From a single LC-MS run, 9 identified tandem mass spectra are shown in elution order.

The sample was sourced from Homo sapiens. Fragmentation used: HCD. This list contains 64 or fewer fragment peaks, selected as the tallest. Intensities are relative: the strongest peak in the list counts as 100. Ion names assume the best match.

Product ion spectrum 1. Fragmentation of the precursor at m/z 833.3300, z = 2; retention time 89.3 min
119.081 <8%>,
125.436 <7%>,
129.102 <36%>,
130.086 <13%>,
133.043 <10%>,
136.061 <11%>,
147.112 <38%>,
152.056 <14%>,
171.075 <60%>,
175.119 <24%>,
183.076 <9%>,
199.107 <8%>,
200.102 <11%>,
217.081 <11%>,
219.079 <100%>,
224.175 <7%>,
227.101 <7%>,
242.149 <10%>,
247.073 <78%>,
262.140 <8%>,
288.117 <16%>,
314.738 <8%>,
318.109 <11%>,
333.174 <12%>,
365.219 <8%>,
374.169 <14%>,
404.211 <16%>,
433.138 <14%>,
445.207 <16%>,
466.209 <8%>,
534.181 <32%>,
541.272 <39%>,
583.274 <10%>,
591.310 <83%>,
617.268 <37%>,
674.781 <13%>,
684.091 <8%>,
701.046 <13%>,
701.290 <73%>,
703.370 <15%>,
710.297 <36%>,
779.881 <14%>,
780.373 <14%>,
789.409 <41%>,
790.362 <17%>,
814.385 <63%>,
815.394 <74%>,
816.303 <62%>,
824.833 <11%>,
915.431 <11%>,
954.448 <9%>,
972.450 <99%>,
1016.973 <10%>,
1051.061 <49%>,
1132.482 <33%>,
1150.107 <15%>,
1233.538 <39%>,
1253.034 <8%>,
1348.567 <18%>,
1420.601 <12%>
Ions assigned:
- y1, 147.112
- y2, 262.140
- y3, 333.174
- y4, 404.211
- y5, 541.272
- y7, 814.385
- y8, 915.431
- y9, 972.450
- y10, 1132.482
- y11, 1233.538
- y11 2+, 617.268
- y12, 1348.567
- y12 2+, 674.781
- y13 2+, 710.297
- b2, 247.073
- b3, 318.109
- b4, 433.138
- b5, 534.181
- y1-H2O, 129.102
- y1-NH3, 130.086
- y9-H2O, 954.448
- a2, 219.079
- int DT, 217.081
- int ADT, 288.117
- imm C(cam), 133.043
Possible sequences: {"DMADTC[Carbamidomethyl]GTIC[Carbamidomethyl]HAADK": "90%"}
Cleavages seen: 12 of 14

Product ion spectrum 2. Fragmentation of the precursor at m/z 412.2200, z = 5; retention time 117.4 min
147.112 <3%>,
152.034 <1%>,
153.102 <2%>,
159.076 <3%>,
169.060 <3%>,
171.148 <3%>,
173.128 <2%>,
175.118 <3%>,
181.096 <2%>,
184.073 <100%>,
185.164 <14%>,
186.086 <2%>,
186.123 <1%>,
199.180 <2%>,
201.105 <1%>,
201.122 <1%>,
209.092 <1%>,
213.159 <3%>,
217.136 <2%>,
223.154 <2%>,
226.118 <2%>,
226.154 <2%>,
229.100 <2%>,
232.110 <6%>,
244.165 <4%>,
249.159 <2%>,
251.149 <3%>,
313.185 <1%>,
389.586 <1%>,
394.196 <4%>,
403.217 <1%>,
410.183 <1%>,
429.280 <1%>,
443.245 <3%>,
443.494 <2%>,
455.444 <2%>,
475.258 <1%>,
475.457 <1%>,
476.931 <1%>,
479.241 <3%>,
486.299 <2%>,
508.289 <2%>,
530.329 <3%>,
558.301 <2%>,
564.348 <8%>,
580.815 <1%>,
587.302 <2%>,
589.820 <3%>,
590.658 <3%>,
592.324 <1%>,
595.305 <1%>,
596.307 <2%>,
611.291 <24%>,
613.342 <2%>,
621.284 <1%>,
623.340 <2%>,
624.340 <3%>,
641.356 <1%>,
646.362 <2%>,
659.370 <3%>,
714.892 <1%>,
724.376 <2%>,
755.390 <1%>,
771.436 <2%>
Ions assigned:
- y1, 147.112
- y2, 244.165
- y4, 429.280
- y5, 530.329
- y6, 659.370
- y9 2+, 508.289
- y10 2+, 589.820
- y11 2+, 646.362
- y12 2+, 714.892
- y12 3+, 476.931
- y13 2+, 771.436
- y14 3+, 558.301
- y15 3+, 590.658
- b2, 159.076
- y2-H2O, 226.154
- y6-H2O, 641.356
- y10-H2O 2+, 580.815
- b6-H2O, 611.291
- int PMIH, 479.241
- int PMIHI, 592.324
- int PMIHIY, 755.390
Possible sequences: {"TGQ[Deamidated]PMIHIYLDKETGKPK": "90%", "TGQPMIHIYLDKETGKPK picked at isotope +1": "10%"}
Cleavages seen: 13 of 17 | Species: Homo sapiens

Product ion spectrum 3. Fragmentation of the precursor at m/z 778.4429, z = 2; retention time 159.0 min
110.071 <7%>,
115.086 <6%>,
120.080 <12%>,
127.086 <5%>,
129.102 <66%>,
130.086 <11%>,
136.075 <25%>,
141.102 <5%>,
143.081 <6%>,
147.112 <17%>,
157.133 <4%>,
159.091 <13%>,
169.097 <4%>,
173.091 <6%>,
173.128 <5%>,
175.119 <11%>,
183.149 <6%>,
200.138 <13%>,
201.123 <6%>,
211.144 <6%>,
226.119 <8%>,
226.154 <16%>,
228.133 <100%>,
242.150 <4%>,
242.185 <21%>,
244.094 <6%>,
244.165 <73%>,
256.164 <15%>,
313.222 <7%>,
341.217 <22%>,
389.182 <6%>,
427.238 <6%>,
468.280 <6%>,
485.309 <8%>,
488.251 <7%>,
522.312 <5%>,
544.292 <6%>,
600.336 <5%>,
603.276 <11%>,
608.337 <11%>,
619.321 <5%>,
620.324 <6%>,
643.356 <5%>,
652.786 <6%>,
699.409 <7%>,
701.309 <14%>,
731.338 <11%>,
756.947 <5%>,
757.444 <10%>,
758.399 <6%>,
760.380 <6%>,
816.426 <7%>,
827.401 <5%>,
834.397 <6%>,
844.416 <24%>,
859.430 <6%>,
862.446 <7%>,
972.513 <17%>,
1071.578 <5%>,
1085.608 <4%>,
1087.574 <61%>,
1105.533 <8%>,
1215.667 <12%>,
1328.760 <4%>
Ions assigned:
- y1, 147.112
- y2, 244.165
- y4, 485.309
- y5, 600.336
- y9, 1087.574
- y9 2+, 544.292
- y10, 1215.667
- y10 2+, 608.337
- y11, 1328.760
- b2, 228.133
- b3, 341.217
- b9, 1071.578
- y1-H2O, 129.102
- y1-NH3, 130.086
- y2-H2O, 226.154
- y4-NH3, 468.280
- y8-H2O, 972.513
- a2, 200.138
- a3, 313.222
- int IP-CO, 183.149
- int IP, 211.144
- int PQ, 226.119
- int QI, 242.150
- int IK, 242.185
- int DQ, 244.094
- int PQY, 389.182
- int PQYV, 488.251
- int PQYVD, 603.276
- int PQYVDQ, 731.338
- imm Y, 136.075
Possible sequences: {"[Carbamyl]-AIIKPQYVDQIPK": "99%"}
Cleavages seen: 7 of 12 | Species: Homo sapiens

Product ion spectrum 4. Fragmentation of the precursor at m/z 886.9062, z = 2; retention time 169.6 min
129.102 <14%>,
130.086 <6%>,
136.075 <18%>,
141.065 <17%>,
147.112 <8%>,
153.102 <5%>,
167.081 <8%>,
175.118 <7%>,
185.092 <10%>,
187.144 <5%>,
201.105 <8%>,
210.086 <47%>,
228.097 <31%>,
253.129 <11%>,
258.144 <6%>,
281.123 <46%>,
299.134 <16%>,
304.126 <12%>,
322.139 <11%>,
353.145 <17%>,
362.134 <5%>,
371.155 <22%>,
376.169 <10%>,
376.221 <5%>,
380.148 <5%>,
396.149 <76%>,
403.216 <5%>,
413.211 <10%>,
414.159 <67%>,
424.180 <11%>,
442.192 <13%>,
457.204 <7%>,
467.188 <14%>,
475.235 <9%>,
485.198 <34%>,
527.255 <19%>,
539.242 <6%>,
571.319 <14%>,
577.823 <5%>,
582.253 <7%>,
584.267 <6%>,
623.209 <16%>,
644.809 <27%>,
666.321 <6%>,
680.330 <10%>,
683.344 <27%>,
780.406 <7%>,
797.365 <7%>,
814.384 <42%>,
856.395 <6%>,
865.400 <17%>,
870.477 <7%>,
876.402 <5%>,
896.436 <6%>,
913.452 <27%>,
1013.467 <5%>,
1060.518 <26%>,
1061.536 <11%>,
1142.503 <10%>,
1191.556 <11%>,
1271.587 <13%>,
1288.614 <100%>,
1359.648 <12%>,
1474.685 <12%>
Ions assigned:
- y1, 147.112
- y3, 413.211
- y4, 527.255
- y6, 683.344
- y7, 814.384
- y8, 913.452
- y9, 1060.518
- y10, 1191.556
- y11, 1288.614
- y11 2+, 644.809
- y12, 1359.648
- y12 2+, 680.330
- y13, 1474.685
- b1, 141.065
- b2, 228.097
- b3, 299.134
- b4, 414.159
- b5, 485.198
- b6, 582.253
- y1-H2O, 129.102
- y1-NH3, 130.086
- y2-H2O, 258.144
- y6-NH3, 666.321
- y11-NH3, 1271.587
- b2-H2O, 210.086
- b3-H2O, 281.123
- b4-H2O, 396.149
- b5-H2O, 467.188
- a5, 457.204
- int PMF, 376.169
- int PMFV, 475.235
Possible sequences: {"[Carbamyl]-PSADAPMFVMGVNHEK": "99%"}
Cleavages seen: 13 of 15 | Species: Homo sapiens

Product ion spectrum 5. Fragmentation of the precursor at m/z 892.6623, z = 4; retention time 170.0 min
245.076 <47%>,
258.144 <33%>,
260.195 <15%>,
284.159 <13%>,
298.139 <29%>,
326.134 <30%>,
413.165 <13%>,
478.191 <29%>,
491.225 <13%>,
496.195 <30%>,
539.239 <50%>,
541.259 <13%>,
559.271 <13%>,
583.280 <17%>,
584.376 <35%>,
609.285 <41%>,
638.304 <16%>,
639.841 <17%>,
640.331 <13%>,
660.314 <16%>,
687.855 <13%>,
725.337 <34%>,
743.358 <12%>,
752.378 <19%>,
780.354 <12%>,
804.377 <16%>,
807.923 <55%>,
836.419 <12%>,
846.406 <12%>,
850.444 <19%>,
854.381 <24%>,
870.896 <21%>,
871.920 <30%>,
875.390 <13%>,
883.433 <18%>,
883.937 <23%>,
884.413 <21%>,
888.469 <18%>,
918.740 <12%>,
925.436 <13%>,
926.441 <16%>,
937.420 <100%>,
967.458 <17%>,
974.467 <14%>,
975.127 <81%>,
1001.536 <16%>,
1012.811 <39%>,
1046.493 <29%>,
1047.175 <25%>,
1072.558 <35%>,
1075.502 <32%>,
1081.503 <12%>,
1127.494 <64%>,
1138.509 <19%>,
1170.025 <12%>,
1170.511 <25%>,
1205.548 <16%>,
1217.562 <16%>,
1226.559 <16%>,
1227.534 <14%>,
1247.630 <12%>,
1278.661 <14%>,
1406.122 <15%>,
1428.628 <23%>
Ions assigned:
- y2, 260.195
- y5, 584.376
- y9, 1072.558
- y12 2+, 687.855
- y13 2+, 752.378
- y18 2+, 1046.493
- y20 2+, 1170.025
- y20 3+, 780.354
- y21 2+, 1205.548
- y25 3+, 937.420
- y26 3+, 975.127
- y27 3+, 1012.811
- y29 3+, 1075.502
- b2, 245.076
- b25 3+, 918.740
- b3-H2O, 326.134
- b4-H2O, 413.165
Possible sequences: {"EDVSTLIGDDLASC[Carbamidomethyl]KDETDESSKEETEPQVLK": "90%"}
Cleavages seen: 14 of 31 | Species: Homo sapiens

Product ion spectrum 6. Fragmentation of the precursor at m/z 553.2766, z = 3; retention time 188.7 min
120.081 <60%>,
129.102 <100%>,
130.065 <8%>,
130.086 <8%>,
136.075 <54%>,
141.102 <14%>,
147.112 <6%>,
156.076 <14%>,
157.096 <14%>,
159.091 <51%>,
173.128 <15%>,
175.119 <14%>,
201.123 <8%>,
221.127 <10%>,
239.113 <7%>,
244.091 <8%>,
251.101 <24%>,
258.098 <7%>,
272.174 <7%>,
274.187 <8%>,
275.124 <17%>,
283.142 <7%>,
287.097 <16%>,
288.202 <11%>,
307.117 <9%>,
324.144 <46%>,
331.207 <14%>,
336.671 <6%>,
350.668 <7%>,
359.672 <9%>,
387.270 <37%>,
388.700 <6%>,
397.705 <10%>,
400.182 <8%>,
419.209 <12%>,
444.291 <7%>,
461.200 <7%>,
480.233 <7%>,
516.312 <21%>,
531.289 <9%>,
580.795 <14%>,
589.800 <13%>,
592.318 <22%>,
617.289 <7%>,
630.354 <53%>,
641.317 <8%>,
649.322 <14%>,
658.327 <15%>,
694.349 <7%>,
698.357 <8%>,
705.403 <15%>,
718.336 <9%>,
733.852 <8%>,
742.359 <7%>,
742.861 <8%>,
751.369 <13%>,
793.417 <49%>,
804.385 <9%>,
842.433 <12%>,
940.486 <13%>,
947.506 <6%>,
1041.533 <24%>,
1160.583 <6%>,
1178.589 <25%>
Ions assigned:
- y2, 274.187
- y3, 387.270
- y4, 516.312
- y5, 630.354
- y6, 793.417
- y7, 940.486
- y8, 1041.533
- y9, 1178.589
- y9 2+, 589.800
- y10 2+, 658.327
- y11 2+, 751.369
- b1, 157.096
- b3, 480.233
- b4, 617.289
- b5, 718.336
- b5 2+, 359.672
- y6-NH3 2+, 388.700
- y9-H2O, 1160.583
- y9-H2O 2+, 580.795
- y10-H2O 2+, 649.322
- y11-H2O 2+, 742.359
- y11-NH3 2+, 742.861
- b5-H2O 2+, 350.668
- a1, 129.102
- int HT, 239.113
- int NE, 244.091
- int HH, 275.124
- int WH, 324.144
- int WHH, 461.200
- imm F, 120.081
- imm Y, 136.075
- imm W, 159.091
Possible sequences: {"[Carbamyl]-IWHHTFYNELRV": "99%"}
Cleavages seen: 10 of 11

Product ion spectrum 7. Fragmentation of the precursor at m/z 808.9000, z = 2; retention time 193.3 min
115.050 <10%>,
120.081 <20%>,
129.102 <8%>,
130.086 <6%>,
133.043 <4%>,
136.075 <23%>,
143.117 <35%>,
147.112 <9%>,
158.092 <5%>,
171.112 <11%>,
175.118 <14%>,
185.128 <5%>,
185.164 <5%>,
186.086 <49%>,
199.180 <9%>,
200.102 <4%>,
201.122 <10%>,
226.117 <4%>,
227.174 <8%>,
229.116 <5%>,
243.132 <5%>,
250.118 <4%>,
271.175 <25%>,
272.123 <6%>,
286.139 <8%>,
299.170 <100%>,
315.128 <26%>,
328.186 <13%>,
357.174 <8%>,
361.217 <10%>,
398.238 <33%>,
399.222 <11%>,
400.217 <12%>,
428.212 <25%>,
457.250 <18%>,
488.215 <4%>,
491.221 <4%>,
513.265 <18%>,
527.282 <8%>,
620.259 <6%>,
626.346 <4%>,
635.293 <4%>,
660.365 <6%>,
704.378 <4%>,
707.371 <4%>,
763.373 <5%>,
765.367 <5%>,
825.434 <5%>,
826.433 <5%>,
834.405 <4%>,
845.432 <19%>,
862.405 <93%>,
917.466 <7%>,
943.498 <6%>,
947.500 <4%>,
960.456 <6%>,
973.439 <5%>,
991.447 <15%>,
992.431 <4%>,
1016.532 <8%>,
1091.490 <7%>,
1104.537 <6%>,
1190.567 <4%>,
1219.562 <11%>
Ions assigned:
- y1, 175.118
- y3, 361.217
- y8, 862.405
- y9, 991.447
- y10, 1104.537
- y11, 1219.562
- b1, 115.050
- b2, 186.086
- b3, 299.170
- b4, 398.238
- b5, 513.265
- b6, 626.346
- y9-H2O, 973.439
- a2, 158.092
- a3, 271.175
- int AL, 185.128
- int DL-CO, 201.122
- int DL, 229.116
- int LE, 243.132
- int LVD, 328.186
- int ALVD, 399.222
Possible sequences: {"[Carbamyl]-AALVDLEPGTMDSVR": "99%"}
Cleavages seen: 9 of 14 | Species: Homo sapiens

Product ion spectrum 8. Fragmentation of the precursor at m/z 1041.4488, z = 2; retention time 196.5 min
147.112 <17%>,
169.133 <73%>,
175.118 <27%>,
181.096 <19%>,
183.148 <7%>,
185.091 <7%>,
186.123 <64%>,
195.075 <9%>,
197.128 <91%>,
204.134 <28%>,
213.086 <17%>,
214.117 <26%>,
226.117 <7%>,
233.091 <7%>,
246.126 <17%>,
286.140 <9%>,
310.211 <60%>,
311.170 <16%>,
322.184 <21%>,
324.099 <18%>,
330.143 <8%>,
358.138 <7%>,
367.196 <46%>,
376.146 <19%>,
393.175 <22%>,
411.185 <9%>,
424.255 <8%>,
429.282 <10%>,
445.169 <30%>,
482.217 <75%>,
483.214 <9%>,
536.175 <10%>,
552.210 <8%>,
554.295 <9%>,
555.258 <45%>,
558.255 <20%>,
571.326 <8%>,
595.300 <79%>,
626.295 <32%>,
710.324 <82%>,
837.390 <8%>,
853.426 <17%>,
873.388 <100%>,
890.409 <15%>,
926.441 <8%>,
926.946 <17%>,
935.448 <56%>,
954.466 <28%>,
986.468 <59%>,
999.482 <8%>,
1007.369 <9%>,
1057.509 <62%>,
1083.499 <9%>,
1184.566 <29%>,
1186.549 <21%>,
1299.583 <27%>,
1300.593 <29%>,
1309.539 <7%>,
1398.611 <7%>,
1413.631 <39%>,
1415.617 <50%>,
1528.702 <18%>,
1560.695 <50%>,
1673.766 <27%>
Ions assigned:
- y1, 175.118
- y2, 322.184
- y3, 482.217
- y4, 595.300
- y5, 710.324
- y6, 873.388
- y7, 986.468
- y8, 1057.509
- y9, 1186.549
- y10, 1300.593
- y11, 1415.617
- y12, 1528.702
- b2-H2O, 213.086
- b3-H2O, 376.146
- b4-H2O, 536.175
- b8-H2O, 1007.369
- int YC[Carbamidomethyl]ID, 552.210
Possible sequences: {"ETYC[Carbamidomethyl]IDNEALYDIC[Carbamidomethyl]FR": "99%"}
Cleavages seen: 12 of 15

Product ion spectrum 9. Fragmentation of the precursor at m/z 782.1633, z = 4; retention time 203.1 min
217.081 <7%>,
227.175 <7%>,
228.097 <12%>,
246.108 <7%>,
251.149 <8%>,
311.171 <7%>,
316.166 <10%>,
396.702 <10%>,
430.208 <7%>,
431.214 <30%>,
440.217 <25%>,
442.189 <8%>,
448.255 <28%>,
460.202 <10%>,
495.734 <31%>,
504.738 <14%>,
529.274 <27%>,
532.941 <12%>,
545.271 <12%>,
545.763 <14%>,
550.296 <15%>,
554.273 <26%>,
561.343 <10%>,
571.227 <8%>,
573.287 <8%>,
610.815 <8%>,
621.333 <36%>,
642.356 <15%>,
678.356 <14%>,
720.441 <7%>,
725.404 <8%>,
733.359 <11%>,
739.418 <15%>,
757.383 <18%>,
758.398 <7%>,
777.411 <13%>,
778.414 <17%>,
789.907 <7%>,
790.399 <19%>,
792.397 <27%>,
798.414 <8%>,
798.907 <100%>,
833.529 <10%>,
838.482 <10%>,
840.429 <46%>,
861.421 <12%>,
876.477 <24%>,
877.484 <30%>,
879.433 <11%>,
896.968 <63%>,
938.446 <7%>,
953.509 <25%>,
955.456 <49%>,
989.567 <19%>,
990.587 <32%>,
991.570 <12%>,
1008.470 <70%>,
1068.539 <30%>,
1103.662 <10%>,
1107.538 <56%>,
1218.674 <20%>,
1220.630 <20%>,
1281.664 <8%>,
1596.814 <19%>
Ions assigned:
- y9, 840.429
- y10, 955.456
- y11, 1068.539
- y16, 1596.814
- y16 2+, 798.907
- y16 3+, 532.941
- y18 2+, 896.968
- y19 2+, 953.509
- b2, 251.149
- b5, 550.296
- b6, 621.333
- b6 2+, 311.171
- b7, 678.356
- b8, 792.397
- b8 2+, 396.702
- b9, 879.433
- b9 2+, 440.217
- b10, 1008.470
- b10 2+, 504.738
- b11, 1107.538
- b11 2+, 554.273
- b12, 1220.630
- b12 2+, 610.815
- y16-H2O 2+, 789.907
- y16-NH3 2+, 790.399
- b9-H2O, 861.421
- b9-H2O 2+, 431.214
- b10-H2O 2+, 495.734
- b11-H2O 2+, 545.271
- b11-NH3 2+, 545.763
- int SE, 217.081
- int IL, 227.175
- int PAF, 316.166
- int PAFN, 430.208
- int PAFNV, 529.274
- int PAFNVI, 642.356
Possible sequences: {"HIADLAGNSEVILPVPAFNVIN[Deamidated]GGSHAGNKL": "99%"}
Cleavages seen: 14 of 30 | Species: Homo sapiens